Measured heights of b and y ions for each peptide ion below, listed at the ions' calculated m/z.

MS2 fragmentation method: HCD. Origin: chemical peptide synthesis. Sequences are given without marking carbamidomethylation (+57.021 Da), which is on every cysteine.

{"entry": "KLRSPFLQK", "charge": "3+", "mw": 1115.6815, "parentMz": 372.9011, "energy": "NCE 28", "data": [[147.11, 260, "y1"], [275.17, 90, "y2"], [291.69, 30, "b5²⁺"], [316.69, 20, "y5²⁺"], [365.22, 160, "b6²⁺"], [388.26, 140, "y3"], [421.77, 240, "b7²⁺"], [438.26, 120, "y7²⁺"], [485.32, 10, "b4"], [485.80, 60, "b8²⁺"], [494.80, 999, "y8²⁺"], [535.32, 70, "y4"], [632.38, 60, "y5"], [719.41, 20, "y6"], [729.44, 120, "b6"]]}

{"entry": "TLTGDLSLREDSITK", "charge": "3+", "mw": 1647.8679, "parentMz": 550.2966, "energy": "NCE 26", "data": [[215.14, 110, "b2"], [248.16, 10, "y2"], [316.19, 10, "b3"], [448.28, 10, "y4"], [581.33, 30, "y10²⁺"], [638.84, 10, "y11²⁺"], [667.35, 120, "y12²⁺"], [717.88, 999, "y13²⁺"], [774.42, 30, "y14²⁺"]]}

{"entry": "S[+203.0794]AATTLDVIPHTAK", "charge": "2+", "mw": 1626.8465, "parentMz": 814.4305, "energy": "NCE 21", "data": [[362.16, 50, "b2"], [433.19, 70, "b3"], [553.31, 999, "y5"], [633.86, 80, "y12²⁺"], [666.39, 240, "y6"], [741.38, 50, "b13²⁺"], [765.46, 150, "y7"], [880.49, 360, "y8"], [993.57, 150, "y9"], [1075.55, 50, "b9"], [1094.62, 220, "y10"], [1195.67, 260, "y11"], [1266.71, 60, "y12"]]}

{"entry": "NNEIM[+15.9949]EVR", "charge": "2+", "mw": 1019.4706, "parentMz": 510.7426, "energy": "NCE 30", "data": [[175.12, 240, "y1"], [229.09, 559, "b2"], [274.19, 350, "y2"], [275.64, 20, "y4²⁺"], [332.18, 60, "y5²⁺"], [358.14, 430, "b3"], [403.23, 320, "y3"], [453.72, 50, "y7²⁺"], [471.22, 30, "b4"], [550.27, 999, "y4"], [663.35, 899, "y5"], [792.39, 579, "y6"], [906.43, 70, "y7"]]}

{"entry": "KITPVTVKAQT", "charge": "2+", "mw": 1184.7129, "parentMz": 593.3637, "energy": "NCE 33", "data": [[120.07, 94, "y1"], [242.19, 531, "b2"], [248.12, 187, "y2"], [319.16, 62, "y3"], [343.23, 999, "b3"], [422.25, 437, "y8²⁺"], [447.26, 687, "y4"], [469.81, 62, "b9²⁺"], [472.77, 375, "y9²⁺"], [533.83, 125, "b10²⁺"], [539.36, 94, "b5"], [546.32, 219, "y5"], [640.40, 62, "b6"], [647.37, 343, "y6"], [739.47, 219, "b7"], [746.44, 125, "y7"], [843.49, 749, "y8"], [867.57, 62, "b8"], [938.60, 94, "b9"], [944.54, 437, "y9"], [1057.63, 62, "y10"]]}